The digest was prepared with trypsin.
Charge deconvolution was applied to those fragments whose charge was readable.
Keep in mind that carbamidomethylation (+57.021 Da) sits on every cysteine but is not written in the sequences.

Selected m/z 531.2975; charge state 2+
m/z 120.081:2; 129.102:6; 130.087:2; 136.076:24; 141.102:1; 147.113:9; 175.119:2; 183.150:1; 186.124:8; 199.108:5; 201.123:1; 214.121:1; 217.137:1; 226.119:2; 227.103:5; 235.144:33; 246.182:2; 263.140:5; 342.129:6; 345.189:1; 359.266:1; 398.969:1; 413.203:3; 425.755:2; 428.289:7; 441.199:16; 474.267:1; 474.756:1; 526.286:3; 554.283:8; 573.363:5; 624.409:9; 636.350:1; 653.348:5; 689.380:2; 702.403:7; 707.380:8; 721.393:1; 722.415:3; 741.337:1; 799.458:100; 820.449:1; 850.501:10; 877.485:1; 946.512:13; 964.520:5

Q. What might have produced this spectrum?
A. YVPEDVIVK
Probability correct: 0.99

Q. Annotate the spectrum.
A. y1-H2O (129.102), y1-NH3 (130.087), immonium Y (136.076), y1 (147.113), int PE-CO (199.108), int PE (227.103), a2 (235.144), y2 (246.182), b2 (263.140), int PED (342.129), y3 (359.266), int VPED (441.199), int PEDVI (554.283), y5 (573.363), int PEDVIV (653.348), y6 (702.403), y7 (799.458)

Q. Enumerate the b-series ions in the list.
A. b2.

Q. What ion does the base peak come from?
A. m/z 799.458 is due to y7, that is, the last 7 residues (PEDVIVK), charge 1+.

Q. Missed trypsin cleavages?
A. No.